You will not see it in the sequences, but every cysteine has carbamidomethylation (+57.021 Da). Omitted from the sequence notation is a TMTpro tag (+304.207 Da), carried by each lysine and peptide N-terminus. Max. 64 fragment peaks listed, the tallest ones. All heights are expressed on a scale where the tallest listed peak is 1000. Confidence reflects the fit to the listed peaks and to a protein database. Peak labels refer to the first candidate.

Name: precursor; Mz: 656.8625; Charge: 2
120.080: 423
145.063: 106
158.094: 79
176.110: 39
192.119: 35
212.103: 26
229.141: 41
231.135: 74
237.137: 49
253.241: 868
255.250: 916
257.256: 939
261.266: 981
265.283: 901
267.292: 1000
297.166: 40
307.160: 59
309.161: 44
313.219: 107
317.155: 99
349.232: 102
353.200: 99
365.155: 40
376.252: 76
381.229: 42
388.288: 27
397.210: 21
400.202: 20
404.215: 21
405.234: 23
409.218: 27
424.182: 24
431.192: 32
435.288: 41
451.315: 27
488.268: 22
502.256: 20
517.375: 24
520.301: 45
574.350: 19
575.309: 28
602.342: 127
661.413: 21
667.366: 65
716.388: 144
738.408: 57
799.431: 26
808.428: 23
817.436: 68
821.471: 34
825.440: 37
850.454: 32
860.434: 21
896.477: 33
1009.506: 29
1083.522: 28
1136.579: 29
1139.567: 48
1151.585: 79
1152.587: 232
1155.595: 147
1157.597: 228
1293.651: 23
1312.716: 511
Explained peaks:
  120.080 imm. F
  158.094 y1-NH3
  397.210 y7(2+)
  435.288 a2
  520.301 b3
  575.309 y5
  667.366 b4
  738.408 b5
  825.440 b6
  850.454 y8
  896.477 b7
  1312.716 prec
Assignment: SAGFASALER
Certainty: fairly confident
Mods: only the fixed ones | Theoretical neutral mass: 1311.7108 Da | Precursor mass error: -0.2 ppm | Bonds covered: 6 of 9 | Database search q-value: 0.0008 | Species: Cricetulus griseus | Measured neutral mass: 1311.710 Da | Residues the ladder does not order: S1-A2, L8-R10

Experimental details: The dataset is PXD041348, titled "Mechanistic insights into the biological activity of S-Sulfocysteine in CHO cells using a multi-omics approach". The sample derives from Cricetulus griseus. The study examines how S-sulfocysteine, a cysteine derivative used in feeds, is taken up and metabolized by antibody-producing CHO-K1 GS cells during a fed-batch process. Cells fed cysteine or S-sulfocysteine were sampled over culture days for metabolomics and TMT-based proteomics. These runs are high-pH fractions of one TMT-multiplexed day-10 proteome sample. The peptides come from proteins digested with trypsin. The experiment used timsTOF Pro as its mass spectrometer.